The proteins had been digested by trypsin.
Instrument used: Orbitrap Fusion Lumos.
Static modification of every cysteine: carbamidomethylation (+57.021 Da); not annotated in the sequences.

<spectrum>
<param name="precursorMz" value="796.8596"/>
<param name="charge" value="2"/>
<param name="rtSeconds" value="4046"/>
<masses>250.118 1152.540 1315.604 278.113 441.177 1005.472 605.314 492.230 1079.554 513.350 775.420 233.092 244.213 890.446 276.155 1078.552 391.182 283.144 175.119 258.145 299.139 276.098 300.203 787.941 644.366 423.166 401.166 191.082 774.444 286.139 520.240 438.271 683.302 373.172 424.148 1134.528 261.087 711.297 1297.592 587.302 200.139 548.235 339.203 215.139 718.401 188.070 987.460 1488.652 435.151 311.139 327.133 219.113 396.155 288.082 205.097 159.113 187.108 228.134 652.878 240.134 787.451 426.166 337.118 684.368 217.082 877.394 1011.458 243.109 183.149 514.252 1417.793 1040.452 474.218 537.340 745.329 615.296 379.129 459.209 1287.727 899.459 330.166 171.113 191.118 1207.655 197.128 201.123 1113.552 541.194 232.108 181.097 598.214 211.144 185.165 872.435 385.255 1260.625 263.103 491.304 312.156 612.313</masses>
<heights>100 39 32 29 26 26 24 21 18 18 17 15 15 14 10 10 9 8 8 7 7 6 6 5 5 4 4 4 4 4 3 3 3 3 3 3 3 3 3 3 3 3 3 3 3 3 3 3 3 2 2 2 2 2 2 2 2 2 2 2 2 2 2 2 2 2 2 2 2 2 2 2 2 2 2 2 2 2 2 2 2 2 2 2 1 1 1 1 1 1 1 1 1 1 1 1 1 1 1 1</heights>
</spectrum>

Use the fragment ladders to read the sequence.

Since the precursor at m/z 796.8596 has charge 2+, its neutral mass is 1591.705 Da.

y ladder as read from the C-terminus, with water plus a proton (19.018) as the base:
y2 276.155: +257.137 = possibly E + K, or R + T (order not shown)
y3 391.182: +115.027 = D
y4 492.230: +101.048 = T
y5 605.314: +113.084 = L/I
y6 718.401: +113.087 = L/I
y7 775.420: +57.019 = G
y8 890.446: +115.026 = D
y9 1005.472: +115.026 = D
y10 1152.540: +147.068 = F
y11 1315.604: +163.064 = Y
Step from the last y ion to MH+: 277.11 = possibly N + Y (order not shown)

b ladder (N-terminus first), start = proton (1.007):
b2 278.113: +277.106 = possibly N + Y (order not shown)
b3 441.177: +163.064 = Y

Together the steps give [277.106 Da]YFDDGLLTD[257.137 Da], with each open stretch written as its mass. L is written for L/I.

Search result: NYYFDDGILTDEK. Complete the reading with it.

277.106 Da is NY, whose residues add up to 277.106.
257.137 Da is EK, whose residues add up to 257.138.
Total: 1591.704 Da calculated, 1591.705 Da from the precursor.

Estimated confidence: 0.99
Matched peaks: y2 (276.155), y3 (391.182), y4 (492.230), y5 (605.314), y6 (718.401), y7 (775.420), y8 (890.446), y9 (1005.472), y10 (1152.540), y11 (1315.604), b2 (278.113), b3 (441.177), y2-H2O (258.145), y3-H2O (373.172), y4-H2O (474.218), y5-H2O (587.302), y8-H2O (872.435), y9-H2O (987.460), y10-H2O (1134.528), y11-H2O (1297.592), b2-NH3 (261.087), b3-H2O (423.166), b3-NH3 (424.148), a2 (250.118), internal GI (171.113), internal LT-H2O (197.128), internal LT (215.139), internal TD (217.082), internal FD (263.103), internal YF-CO (283.144), internal DGI (286.139), internal DDG (288.082), internal YY-CO (299.139), internal YF (311.139), internal LTD-H2O (312.156), internal YY (327.133), internal LTD (330.166), internal DDGI (401.166), internal YFD (426.166), internal FDDG (435.151), internal LTDE (459.209), internal YFDD (541.194)